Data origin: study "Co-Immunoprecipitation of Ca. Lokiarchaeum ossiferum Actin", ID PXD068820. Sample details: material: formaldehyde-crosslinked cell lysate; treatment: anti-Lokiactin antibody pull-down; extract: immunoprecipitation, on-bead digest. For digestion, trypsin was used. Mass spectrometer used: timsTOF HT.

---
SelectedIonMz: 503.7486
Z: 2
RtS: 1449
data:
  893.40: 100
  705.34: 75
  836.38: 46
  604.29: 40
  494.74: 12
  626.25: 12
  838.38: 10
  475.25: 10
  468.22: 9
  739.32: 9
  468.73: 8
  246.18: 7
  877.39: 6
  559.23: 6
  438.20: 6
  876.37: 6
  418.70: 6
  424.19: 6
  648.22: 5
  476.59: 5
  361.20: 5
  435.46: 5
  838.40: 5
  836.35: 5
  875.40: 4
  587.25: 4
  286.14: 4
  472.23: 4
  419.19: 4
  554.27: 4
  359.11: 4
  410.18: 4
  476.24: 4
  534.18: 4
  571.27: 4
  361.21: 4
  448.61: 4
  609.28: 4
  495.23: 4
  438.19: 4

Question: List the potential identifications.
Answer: {"LGMTENDVK": "confident"}

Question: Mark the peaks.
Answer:
246.18  y2
361.21  y3
410.18  y7-NH3++
418.70  y7++
438.20  y8-H2O++
475.25  y4
494.74  p-H2O++
495.23  p-NH3++
604.29  y5
705.34  y6
836.38  y7
875.40  y8-H2O
876.37  y8-NH3
893.40  y8

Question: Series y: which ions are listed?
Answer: y2, y3, y4, y5, y6, y7 and y8.